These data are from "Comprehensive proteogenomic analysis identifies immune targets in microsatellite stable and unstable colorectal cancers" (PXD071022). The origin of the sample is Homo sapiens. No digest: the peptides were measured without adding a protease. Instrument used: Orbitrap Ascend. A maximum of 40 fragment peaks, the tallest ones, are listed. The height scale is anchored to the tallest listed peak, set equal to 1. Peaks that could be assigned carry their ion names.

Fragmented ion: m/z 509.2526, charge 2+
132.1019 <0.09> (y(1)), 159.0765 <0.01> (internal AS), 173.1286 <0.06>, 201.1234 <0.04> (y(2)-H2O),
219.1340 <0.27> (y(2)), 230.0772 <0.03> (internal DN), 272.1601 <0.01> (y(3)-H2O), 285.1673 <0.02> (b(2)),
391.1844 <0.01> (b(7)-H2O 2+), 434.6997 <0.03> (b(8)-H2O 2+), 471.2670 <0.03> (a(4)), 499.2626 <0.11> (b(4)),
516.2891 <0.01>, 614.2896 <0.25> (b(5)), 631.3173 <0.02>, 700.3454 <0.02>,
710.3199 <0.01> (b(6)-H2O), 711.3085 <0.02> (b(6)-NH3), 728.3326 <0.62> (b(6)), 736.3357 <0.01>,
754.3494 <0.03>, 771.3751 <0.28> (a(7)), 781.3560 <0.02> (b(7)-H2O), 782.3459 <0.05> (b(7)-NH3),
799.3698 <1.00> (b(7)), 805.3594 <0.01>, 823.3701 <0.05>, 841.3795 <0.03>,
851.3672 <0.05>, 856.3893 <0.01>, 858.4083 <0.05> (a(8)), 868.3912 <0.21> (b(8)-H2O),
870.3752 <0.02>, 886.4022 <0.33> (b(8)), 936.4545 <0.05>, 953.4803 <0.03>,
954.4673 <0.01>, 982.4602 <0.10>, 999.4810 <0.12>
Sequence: RQDVDNASL, very high, 99%
Theoretical neutral mass: 1016.4887 Da; Matched intensity: 85%; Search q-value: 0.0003; Order taken from the database: R1-Q2, D3-V4